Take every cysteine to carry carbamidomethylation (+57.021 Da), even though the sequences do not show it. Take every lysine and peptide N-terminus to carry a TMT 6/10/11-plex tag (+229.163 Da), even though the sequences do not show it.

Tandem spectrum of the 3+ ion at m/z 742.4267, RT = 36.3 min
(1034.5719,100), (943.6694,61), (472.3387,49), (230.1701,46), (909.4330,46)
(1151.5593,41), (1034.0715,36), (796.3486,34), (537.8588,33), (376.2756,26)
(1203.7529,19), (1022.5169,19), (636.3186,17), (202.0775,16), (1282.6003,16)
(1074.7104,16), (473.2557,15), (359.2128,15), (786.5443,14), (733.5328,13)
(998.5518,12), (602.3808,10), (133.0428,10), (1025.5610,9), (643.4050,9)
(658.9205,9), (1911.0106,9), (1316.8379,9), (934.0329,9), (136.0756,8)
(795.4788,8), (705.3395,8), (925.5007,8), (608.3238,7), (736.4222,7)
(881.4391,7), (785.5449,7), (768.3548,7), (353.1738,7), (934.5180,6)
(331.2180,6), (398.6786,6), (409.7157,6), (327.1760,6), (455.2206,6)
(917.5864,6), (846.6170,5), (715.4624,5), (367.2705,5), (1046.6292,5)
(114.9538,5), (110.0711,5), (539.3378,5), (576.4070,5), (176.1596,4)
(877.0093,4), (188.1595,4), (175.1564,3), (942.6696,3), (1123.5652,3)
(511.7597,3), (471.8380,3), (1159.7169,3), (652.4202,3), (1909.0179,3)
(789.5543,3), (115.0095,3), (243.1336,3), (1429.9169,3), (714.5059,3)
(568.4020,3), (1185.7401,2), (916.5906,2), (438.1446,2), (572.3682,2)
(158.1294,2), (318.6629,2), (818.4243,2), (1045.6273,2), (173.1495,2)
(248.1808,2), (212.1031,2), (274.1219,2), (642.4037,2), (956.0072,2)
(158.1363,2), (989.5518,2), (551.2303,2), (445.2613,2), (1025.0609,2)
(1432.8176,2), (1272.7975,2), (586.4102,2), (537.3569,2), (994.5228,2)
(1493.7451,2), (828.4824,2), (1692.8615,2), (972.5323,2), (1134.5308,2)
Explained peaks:
376.2756 → y1
733.5328 → y2
367.2705 → y2²⁺
846.6170 → y3
943.6694 → y4
472.3387 → y4²⁺
1074.7104 → y5
537.8588 → y5²⁺
1203.7529 → y6
602.3808 → y6²⁺
1316.8379 → y7
658.9205 → y7²⁺
1429.9169 → y8
715.4624 → y8²⁺
795.4788 → y9²⁺
877.0093 → y10²⁺
934.0329 → y11²⁺
359.2128 → b1
473.2557 → b2
636.3186 → b3
796.3486 → b4
909.4330 → b5
1022.5169 → b6
1151.5593 → b7
1282.6003 → b8
925.5007 → b11²⁺
1185.7401 → y6-H2O
1134.5308 → b7-NH3
331.2180 → a1
445.2613 → a2
608.3238 → a3
768.3548 → a4
881.4391 → a5
994.5228 → a6
1123.5652 → a7
736.4222 → parent-H2O³⁺
243.1336 → IE internal
274.1219 → CL internal
438.1446 → NYC internal
551.2303 → NYCL internal
568.4020 → PIK internal
133.0428 → C(cam) immonium
136.0756 → Y immonium
230.1701 → cleaved tag
Call: ENYCLIEMPIKK (0.99)
Calculated monoisotopic mass: 2224.2568 Da | Error: +0.7 ppm | Explained intensity: 63% | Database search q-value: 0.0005 | Stretches of unproven order: none

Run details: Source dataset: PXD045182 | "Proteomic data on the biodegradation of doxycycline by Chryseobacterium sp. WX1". The sample was obtained from Chryseobacterium sp. P567. Recorded for this sample: strain: WX1; material: cells; time: 24 h; medium: doxycycline degradation medium. Digest: trypsin. Which instrument and fragmentation? Orbitrap Exploris 480 and HCD.